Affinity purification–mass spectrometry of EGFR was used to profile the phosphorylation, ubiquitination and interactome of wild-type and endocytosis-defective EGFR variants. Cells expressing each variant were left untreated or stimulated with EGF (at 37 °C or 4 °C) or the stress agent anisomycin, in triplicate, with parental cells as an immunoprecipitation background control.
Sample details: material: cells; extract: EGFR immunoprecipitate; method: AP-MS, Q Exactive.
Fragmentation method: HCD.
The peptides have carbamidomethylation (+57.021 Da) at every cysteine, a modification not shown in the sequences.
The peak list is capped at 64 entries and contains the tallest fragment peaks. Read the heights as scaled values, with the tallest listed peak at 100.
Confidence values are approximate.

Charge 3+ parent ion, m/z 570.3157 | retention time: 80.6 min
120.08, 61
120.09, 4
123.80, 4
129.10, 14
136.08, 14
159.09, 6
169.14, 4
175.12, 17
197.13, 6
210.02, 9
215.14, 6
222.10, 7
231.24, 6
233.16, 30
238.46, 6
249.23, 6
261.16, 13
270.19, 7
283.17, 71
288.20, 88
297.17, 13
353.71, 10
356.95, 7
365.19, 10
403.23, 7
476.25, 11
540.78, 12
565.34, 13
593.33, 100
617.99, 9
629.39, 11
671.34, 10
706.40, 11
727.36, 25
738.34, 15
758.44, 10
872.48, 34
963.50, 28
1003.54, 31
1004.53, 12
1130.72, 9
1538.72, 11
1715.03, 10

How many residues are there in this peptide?
Its length is 13 residues.

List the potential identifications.
1. RLWHIMNEILDLR: 99%

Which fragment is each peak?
{"593.33": "b4+", "288.20": "y2+", "872.48": "y7+", "1003.54": "y8+", "175.12": "y1+", "565.34": "a4+", "297.17": "b4++", "540.78": "b8++", "629.39": "y5+", "476.25": "b7++", "706.40": "b5+", "758.44": "y6+", "353.71": "b5++", "403.23": "y3+", "270.19": "b2+", "159.09": "imm. W"}

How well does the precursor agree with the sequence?
We calculate m/z 570.3154, so the error is +0.6 ppm.

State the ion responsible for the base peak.
mz=593.33; ion=b4+; description=the first 4 residues (RLWH), charge 1+

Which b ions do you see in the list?
b2, b4, b5, b7 and b8.